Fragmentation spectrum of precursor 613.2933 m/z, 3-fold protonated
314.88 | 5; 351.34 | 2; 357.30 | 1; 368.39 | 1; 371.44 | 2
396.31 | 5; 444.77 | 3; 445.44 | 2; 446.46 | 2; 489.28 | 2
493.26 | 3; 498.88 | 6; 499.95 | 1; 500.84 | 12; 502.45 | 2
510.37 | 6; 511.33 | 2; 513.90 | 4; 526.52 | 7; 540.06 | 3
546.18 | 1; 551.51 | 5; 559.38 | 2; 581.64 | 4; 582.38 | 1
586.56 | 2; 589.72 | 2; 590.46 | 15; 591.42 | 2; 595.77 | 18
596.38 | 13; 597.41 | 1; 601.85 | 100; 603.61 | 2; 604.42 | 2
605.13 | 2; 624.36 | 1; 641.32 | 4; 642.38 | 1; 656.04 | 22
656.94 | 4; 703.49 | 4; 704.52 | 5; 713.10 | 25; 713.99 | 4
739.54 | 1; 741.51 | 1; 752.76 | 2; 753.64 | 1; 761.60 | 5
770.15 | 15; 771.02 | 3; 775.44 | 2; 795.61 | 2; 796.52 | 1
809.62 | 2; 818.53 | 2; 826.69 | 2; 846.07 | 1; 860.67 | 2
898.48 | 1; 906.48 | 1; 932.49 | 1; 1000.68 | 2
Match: EGLNNMQYFISTHGAR
How sure: 99%
Molecular formula: C79H120N24O25S | Cleavages seen: 7 of 15 | Order not fixed by the main ion series: E1-G2, F9-R16
Explained peaks: 444.77 is y_8++, 526.52 is y_9++, 590.46 is y_10++, 641.32 is b_6-H2O, 642.38 is b_6-H2O isotope, 656.04 is y_11++, 713.10 is y_12++, 770.15 is y_13++, 826.69 is y_14++

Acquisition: Enzyme: trypsin. Expect fragment mass errors of up to 0.5 m/z.